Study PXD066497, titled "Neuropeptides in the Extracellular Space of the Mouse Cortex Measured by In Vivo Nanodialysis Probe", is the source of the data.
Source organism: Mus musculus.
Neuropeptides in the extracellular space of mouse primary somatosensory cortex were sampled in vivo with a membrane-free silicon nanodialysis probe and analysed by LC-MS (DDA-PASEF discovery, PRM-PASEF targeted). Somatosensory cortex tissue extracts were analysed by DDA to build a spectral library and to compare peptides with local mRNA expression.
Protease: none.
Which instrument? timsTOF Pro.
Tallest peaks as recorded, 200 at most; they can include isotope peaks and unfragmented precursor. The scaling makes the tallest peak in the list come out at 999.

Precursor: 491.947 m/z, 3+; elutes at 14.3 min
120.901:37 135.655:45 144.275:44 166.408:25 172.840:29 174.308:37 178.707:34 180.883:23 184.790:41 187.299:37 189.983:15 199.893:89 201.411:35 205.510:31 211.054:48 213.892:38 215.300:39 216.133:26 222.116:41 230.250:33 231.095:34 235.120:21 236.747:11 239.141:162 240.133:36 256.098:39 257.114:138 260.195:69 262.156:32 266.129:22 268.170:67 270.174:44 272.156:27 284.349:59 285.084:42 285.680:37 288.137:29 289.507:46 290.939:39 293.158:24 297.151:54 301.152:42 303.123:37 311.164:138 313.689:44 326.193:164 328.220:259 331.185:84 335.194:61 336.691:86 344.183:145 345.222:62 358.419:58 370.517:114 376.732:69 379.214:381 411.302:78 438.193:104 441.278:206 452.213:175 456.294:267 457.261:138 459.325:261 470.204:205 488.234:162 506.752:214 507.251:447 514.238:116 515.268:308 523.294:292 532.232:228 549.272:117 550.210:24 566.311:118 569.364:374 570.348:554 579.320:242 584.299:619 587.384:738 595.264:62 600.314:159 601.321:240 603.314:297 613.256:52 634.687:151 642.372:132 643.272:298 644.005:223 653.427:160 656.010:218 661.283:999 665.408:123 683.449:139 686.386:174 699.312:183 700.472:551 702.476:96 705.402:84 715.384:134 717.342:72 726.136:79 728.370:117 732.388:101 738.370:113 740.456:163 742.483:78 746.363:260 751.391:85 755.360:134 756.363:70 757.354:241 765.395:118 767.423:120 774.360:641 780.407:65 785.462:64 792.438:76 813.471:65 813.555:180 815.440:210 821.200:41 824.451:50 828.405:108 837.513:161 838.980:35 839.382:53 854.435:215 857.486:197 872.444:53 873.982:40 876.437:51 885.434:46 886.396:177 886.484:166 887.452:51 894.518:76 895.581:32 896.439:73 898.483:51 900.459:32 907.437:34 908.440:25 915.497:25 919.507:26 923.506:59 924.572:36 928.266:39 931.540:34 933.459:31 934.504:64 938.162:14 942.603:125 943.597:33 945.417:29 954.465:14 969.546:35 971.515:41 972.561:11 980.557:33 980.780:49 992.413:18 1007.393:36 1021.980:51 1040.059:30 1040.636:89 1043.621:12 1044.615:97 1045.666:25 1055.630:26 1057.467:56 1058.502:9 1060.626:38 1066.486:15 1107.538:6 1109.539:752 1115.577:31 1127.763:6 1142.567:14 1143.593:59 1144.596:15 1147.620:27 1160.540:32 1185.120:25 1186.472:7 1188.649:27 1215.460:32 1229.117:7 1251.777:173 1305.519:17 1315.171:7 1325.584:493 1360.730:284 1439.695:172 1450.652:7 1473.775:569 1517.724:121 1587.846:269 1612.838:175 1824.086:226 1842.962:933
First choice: (ac)-MEKTELIQKAKL
Chance of being right: 99%
Calculated mass: 1472.8273 Da; Explained intensity: 26%; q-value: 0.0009; Source protein: 14-3-3 protein theta (Ywhaq, P68254); Taxon: Mus musculus; Precursor neutral mass: 1472.819 Da; Order not fixed by the main ion series: M1-K3, K11-L12
Peak labels:
260.20: y(2)
285.08: b(2)-H2O
285.68: y(5)-NH3 2+
441.28: int(IQKA)
456.29: int(QKAK)
457.26: int(TELI)
459.33: y(4)
488.23: int(EKTE)
514.24: b(4)-H2O
532.23: b(4)
570.35: y(5)-NH3
587.38: y(5)
642.37: y(11)-NH3 2+
643.27: b(5)-H2O
661.28: b(5)
683.45: y(6)-NH3
700.47: y(6)
757.35: b(6)-NH3
774.36: b(6)
813.56: y(7)
887.45: b(7)
924.57: y(8)-H2O
942.60: y(8)
1043.62: y(9)
1143.59: b(9)
1144.60: b(9) isotope